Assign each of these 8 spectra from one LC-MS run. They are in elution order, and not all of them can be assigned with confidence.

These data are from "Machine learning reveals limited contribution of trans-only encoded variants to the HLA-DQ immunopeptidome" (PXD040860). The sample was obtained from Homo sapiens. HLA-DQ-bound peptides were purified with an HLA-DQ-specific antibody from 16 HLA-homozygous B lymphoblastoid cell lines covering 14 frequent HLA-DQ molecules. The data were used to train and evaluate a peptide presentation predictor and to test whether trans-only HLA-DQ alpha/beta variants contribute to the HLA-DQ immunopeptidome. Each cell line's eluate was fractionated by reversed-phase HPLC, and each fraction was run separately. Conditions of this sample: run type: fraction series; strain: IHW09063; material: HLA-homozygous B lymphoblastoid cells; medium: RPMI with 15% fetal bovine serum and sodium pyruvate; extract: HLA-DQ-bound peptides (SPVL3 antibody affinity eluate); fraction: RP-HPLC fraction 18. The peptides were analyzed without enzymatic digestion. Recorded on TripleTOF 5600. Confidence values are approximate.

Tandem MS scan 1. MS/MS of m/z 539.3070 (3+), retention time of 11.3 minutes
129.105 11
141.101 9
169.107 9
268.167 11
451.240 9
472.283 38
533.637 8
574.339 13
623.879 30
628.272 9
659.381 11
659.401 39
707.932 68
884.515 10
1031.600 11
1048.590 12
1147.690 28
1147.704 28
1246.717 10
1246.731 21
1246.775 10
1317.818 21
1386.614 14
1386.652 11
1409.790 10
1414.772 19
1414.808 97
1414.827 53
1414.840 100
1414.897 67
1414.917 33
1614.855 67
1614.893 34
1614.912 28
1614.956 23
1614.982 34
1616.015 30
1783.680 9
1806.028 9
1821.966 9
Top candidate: SNPAVVFVTRKNRQ (0.90)
Protein: C-C motif chemokine 5 (CCL5, P13501); Order not shown by the fragments: S1-N2, F7-Q14
Explained peaks:
int PAV: 268.17
b5-H2O: 451.24
y12^3+: 472.28
p-NH3^3+: 533.64
y9^2+: 574.34
y10^2+: 623.88
y11^2+: 659.40
y12^2+: 707.93
y7-NH3: 884.52
y8-NH3: 1031.60
y8: 1048.59
y9: 1147.69
y10: 1246.73
y11: 1317.82
y12: 1414.83

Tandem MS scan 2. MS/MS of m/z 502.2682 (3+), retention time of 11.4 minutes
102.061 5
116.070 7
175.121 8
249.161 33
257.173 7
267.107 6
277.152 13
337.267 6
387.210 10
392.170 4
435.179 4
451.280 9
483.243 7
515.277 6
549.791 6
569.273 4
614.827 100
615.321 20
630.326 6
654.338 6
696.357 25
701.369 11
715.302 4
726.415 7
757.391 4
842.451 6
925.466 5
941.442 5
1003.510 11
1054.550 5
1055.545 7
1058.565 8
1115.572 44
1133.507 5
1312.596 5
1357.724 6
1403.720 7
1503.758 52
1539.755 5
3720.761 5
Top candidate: IYLGSNRASGVPDR (0.99)
Protein: Immunoglobulin kappa variable 2D-28 (IGKV2D-28, P01615); Order not shown by the fragments: S5-R7, S9-V11, P12-D13
Explained peaks:
y1: 175.12
a2: 249.16
b2: 277.15
y3: 387.21
y11-NH3^2+: 549.79
y12^2+: 614.83
y12^2+ iso1: 615.32
y6: 630.33
y13^2+: 696.36
y7: 701.37
y10: 1058.57
y11: 1115.57

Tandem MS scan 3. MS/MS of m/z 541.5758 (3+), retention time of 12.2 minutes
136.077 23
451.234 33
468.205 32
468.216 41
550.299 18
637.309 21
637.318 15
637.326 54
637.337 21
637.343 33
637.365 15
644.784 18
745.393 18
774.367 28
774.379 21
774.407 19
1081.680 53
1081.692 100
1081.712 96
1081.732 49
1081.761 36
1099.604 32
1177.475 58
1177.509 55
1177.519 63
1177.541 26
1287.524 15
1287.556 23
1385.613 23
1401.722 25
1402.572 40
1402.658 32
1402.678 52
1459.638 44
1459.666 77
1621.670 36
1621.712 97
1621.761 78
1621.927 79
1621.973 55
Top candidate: YGPQGGCADHSVFER (0.99)
Protein: Disintegrin and metalloproteinase domain-containing protein 10 (ADAM10, O14672); Order not shown by the fragments: P3-Q4, G5-D9, F13-R15
Explained peaks:
Y immonium: 136.08
y3: 451.23
y13^3+: 468.22
y4: 550.30
y5: 637.33
y12-NH3^2+: 644.78
y6: 774.38
y11: 1177.51
y12-H2O: 1287.56
y13-NH3: 1385.61
y13: 1402.66
y14: 1459.64

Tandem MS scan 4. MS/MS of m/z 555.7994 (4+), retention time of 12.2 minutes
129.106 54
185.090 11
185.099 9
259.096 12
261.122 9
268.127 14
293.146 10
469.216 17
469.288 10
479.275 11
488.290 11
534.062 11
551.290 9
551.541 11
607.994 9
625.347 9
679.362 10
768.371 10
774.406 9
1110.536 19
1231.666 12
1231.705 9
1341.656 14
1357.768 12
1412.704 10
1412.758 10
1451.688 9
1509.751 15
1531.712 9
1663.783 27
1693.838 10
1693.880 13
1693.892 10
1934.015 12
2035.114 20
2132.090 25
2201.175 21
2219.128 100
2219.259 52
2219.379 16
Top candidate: SPTIKPSPAASKEYFQKVNQ (0.90)
Protein: Thioredoxin-dependent peroxide reductase, mitochondrial (PRDX3, P30048); Order not shown by the fragments: S1-P2, T3-I4, P6-S7, A10-Q16, K17-V18, N19-Q20
Explained peaks:
b2: 185.09
y2: 261.12
b3-H2O: 268.13
y4: 488.29
p-H2O^4+: 551.29
p-NH3^4+: 551.54
y16^3+: 607.99
y18^3+: 679.36
y11: 1341.66
y12: 1412.70
y13: 1509.75
y15: 1693.84

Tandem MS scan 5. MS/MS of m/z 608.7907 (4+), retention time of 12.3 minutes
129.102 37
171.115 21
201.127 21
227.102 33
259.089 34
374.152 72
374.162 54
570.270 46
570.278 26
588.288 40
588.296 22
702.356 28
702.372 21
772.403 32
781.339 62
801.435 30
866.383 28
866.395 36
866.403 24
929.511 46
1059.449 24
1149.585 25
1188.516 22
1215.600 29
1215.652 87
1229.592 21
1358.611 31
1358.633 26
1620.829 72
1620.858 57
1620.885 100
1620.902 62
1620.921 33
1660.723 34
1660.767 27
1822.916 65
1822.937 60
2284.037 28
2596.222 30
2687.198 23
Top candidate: EAKQMIAVADENQNHHLEPEE (0.90)
Protein: 45 kDa calcium-binding protein (SDF4, Q9BRK5); Order not shown by the fragments: E1-M5, A9-E18, P19-E21
Explained peaks:
y2-H2O: 259.09
y3: 374.15
b5-H2O: 570.27
b5: 588.29
b7: 772.40
y13^2+: 781.34
y15^2+: 866.38
y14: 1660.72

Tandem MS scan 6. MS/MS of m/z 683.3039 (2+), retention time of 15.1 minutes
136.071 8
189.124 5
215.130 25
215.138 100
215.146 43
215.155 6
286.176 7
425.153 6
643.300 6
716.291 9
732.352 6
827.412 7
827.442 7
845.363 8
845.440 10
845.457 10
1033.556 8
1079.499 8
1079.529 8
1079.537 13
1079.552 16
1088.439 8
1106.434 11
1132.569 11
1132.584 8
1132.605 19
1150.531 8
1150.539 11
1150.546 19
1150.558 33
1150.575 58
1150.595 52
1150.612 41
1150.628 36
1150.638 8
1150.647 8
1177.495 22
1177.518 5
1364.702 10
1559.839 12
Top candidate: SDTHSSTFDAGAGI (0.60)
Explained peaks:
y2: 189.12
b7: 716.29
b8-H2O: 845.36
b11-H2O: 1088.44
b11: 1106.43
b12: 1177.50

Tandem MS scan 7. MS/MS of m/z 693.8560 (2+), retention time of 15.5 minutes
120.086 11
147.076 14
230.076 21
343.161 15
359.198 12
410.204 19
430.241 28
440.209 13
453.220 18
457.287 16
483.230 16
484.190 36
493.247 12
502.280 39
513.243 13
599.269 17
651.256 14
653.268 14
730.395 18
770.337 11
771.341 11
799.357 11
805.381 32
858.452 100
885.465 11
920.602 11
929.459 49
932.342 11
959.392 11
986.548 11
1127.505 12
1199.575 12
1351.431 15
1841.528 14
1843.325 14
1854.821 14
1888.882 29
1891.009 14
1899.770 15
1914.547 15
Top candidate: ATDGLAGALDARQQ (0.90)
Protein: Target of Myb1 membrane trafficking protein (TOM1, O60784); Order not shown by the fragments: A1-L5, G7-A8, L9-D10, A11-Q13
Explained peaks:
y1: 147.08
b5-H2O: 440.21
y4: 502.28
y5-H2O: 599.27
y6: 730.40
y8: 858.45
b10: 885.47
y9: 929.46

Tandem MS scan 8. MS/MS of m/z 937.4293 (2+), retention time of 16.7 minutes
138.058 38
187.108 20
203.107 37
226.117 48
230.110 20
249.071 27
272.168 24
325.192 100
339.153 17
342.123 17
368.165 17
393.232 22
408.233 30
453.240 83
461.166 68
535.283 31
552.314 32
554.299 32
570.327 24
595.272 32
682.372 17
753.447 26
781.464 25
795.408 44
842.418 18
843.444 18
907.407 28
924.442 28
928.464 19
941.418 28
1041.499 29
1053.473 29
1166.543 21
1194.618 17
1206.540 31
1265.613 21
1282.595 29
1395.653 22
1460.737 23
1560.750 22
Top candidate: TQPQVQVQDEEITEDD (0.90)
Protein: Syntaxin-7 (STX7, O15400); Order not shown by the fragments: T1-Q2, P3-V5, V7-E11, T13-E14
Explained peaks:
b2: 230.11
y2: 249.07
y4-H2O: 461.17
b5: 554.30
b6: 682.37
b11-NH3: 1265.61
b11: 1282.60
b12: 1395.65